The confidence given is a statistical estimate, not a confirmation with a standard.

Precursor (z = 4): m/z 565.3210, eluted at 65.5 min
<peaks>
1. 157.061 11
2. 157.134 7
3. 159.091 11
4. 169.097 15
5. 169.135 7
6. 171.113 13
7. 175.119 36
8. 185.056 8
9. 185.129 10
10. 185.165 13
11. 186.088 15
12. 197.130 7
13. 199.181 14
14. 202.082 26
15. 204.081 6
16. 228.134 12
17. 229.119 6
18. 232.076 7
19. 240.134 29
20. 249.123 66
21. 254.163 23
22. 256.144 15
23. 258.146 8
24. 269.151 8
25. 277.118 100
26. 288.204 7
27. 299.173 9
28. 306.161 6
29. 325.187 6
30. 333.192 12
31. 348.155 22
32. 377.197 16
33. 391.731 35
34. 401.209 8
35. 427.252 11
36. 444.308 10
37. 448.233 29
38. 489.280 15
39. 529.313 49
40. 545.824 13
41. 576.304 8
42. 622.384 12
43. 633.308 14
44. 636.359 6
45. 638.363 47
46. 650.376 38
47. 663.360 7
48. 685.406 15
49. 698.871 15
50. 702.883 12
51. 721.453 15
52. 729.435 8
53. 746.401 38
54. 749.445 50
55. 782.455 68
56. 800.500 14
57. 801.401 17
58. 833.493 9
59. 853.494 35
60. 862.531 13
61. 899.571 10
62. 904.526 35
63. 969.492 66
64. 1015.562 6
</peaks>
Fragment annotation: 175.119 [y1] | 306.161 [y2] | 377.197 [y3] | 448.233 [y4] | 633.308 [y6] | 801.401 [y8] | 401.209 [y8²⁺] | 969.492 [y10] | 663.360 [y13²⁺] | 698.871 [y14²⁺] | 254.163 [b2] | 269.151 [b4²⁺] | 650.376 [b5] | 749.445 [b6] | 862.531 [b7] | 729.435 [b13²⁺] | 746.401 [y15-H2O²⁺] | 685.406 [b12-NH3²⁺] | 622.384 [a5] | 721.453 [a6] | 240.134 [internal APA] | 159.091 [Imm-W]
Proposed peptide: RPWPLVIAVEKPAPAGQAAMR
Assignment confidence: confident, 99%
Close rivals: -
PTMs: none | Formula: C103H168N30O25S | Calculated mass: 2257.2518 Da | Backbone bonds with an ion: 13 of 20 | Protein match: Membrane protein (MXAN_1549, Q1DC22) | Residues the ladder does not order: R1-P2, W3-P4, V9-K11, P12-A13, P14-A15, G16-Q17
Another precursor seems to contribute: FEAPGVPVWK [z=2] - 277.118 [b2] | 333.192 [y2] | 348.155 [b3] | 529.313 [y4] | 782.455 [y7] | 853.494 [y8]

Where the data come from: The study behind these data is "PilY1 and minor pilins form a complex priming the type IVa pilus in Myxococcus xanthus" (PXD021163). The sample originates from Myxococcus xanthus DK 1622. Digested with trypsin. Instrument for these spectra: Q Exactive.